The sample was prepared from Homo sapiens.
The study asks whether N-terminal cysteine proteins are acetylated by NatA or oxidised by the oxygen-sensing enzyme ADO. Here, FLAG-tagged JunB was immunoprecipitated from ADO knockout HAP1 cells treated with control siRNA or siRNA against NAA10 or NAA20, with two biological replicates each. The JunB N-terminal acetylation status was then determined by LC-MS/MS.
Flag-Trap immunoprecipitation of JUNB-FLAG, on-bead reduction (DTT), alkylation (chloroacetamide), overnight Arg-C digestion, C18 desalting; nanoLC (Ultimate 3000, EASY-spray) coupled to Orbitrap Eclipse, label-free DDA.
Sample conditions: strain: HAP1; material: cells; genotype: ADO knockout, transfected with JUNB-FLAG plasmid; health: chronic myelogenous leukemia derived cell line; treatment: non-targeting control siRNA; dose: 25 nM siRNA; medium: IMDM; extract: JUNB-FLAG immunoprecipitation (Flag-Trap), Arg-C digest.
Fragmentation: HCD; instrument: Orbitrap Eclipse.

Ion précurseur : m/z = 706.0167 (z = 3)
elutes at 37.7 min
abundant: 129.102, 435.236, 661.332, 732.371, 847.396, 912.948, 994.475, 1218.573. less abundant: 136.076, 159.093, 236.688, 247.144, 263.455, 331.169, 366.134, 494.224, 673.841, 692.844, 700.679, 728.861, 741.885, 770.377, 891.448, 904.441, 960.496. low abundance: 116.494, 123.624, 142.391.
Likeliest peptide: KYSDYIKGSNLDAPEPYR
Conf.: 0.99
Chemical formula: C95H142N24O31
Calculated monoisotopic mass: 2115.0273 Da
Error: +0.5 ppm
Organism: Homo sapiens
Observed mass: 2115.028 Da
Order not fixed by the main ion series: S3-D4, Y5-I6, G8-L11, P14-E15, P16-R18
Labelled peaks: y3 435.236, y5 661.332, y5^2 331.169, y6 732.371, y7 847.396, y11 1218.573, y12^2 673.841, y16^2 912.948, y17^2 994.475, b4 494.224, b6 770.377, b12^2 692.844, internal-YSD 366.134, immonium Y 136.076